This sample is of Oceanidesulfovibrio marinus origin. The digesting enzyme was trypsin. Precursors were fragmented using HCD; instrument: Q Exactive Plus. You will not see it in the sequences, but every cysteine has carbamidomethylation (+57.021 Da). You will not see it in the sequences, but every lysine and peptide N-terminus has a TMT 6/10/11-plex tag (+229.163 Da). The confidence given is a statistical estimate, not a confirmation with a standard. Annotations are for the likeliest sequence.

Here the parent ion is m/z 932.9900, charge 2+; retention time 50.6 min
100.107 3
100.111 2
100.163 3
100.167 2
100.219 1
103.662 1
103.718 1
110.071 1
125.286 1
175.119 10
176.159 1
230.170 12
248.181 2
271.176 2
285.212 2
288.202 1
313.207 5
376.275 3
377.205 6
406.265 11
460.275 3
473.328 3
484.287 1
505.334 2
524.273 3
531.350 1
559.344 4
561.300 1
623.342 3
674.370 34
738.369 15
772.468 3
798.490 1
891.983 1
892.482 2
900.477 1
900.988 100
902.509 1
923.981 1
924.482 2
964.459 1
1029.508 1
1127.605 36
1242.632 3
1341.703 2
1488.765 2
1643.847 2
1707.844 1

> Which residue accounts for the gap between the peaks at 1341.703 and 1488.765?
For a gap of 147.062, the match is phenylalanine (F), with residue mass 147.068.

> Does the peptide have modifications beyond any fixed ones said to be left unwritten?
Yes, the peptide has oxidation on M1.

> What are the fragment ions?
175.12 y1; 288.20 y2; 772.47 y7; 1127.61 y10; 1242.63 y11; 1341.70 y12; 1488.77 y13; 377.21 b1; 524.27 b2; 623.34 b3; 738.37 b4; 964.46 b6; 271.18 y2-NH3; 484.29 y4-NH3; 460.28 b2-CH4SO; 559.34 b3-CH4SO; 674.37 b4-CH4SO; 1029.51 b7-CH4SO; 900.99 prec-CH4SO++; 923.98 prec-H2O++; 230.17 intact tag; 924.48 prec-H2O++ isotope

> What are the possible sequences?
#1 M[Oxidation]FVDPEESLANVLR (firm)

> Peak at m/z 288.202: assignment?
The peak at m/z 288.202 belongs to y2, i.e. the last 2 residues (LR), charge 1+.

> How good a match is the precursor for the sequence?
The mass error is +2.7 ppm, as the calculated m/z is 932.9874.